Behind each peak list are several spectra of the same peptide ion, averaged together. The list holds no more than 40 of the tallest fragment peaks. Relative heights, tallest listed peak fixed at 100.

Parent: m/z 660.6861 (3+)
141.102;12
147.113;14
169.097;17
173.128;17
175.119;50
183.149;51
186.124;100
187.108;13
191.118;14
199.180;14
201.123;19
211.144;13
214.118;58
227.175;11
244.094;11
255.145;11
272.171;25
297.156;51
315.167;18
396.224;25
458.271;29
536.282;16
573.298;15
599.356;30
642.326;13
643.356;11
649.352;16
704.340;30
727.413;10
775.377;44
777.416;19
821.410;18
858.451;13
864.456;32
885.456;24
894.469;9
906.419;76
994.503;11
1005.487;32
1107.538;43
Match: PIKYEIDKESGALFVDR (highly likely)
Calculated monoisotopic mass: 1979.0364 Da
Bond coverage: 5 of 16
Source protein: Inorganic pyrophosphatase (ppa, P0A7A9)
Protein positions: 28-44
Organism: Escherichia coli
Residues the ladder does not order: P1-I2, Y4-E9, S10-L13, F14-D16
Peak labels: 183.149 = a2, 175.119 = y1, 864.456 = y8, 885.456 = y15 2+, 821.410 = y14 2+, 536.282 = y4, 211.144 = b2, 894.469 = b16-H2O 2+

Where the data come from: Origin (species): Escherichia coli. The spectra were recorded with HCD fragmentation.